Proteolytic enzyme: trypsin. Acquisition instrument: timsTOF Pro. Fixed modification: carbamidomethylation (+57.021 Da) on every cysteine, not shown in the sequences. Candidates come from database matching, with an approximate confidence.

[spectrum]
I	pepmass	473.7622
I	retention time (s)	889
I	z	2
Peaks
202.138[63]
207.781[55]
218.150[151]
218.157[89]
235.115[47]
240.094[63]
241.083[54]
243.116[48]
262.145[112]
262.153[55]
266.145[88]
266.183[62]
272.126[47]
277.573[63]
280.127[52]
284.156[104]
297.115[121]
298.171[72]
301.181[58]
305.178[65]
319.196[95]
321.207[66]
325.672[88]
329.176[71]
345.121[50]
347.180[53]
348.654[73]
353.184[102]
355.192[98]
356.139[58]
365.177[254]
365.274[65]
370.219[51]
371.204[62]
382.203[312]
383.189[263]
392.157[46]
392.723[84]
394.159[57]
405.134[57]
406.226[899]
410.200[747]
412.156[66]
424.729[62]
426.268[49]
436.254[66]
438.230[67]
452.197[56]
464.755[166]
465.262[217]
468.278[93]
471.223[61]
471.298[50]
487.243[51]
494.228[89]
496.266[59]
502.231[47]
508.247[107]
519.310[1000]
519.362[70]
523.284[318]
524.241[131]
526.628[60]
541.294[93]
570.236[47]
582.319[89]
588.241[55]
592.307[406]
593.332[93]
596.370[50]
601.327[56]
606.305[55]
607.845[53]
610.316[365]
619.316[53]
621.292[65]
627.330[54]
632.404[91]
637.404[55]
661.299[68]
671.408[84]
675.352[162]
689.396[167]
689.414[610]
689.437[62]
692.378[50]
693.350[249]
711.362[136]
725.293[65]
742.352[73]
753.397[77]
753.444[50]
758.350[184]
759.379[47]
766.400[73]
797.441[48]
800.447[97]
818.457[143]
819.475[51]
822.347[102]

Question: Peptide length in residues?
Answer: It has 9 residues.

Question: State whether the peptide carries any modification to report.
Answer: No modifications to list.

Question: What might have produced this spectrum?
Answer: QEGIISTAK
Confidence: 0.99

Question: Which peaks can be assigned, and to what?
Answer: {"218.150": "y(2)", "319.196": "y(3)", "406.226": "y(4)", "519.310": "y(5)", "689.414": "y(7)", "818.457": "y(8)", "541.294": "b(5)", "671.408": "y(7)-H2O", "800.447": "y(8)-H2O", "240.094": "b(2)-H2O", "241.083": "b(2)-NH3", "297.115": "b(3)-H2O", "410.200": "b(4)-H2O", "523.284": "b(5)-H2O", "610.316": "b(6)-H2O", "711.362": "b(7)-H2O", "464.755": "precursor-H2O++"}

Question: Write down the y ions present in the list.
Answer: y2, y3, y4, y5, y7 and y8.

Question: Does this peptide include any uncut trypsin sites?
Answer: No missed cleavages.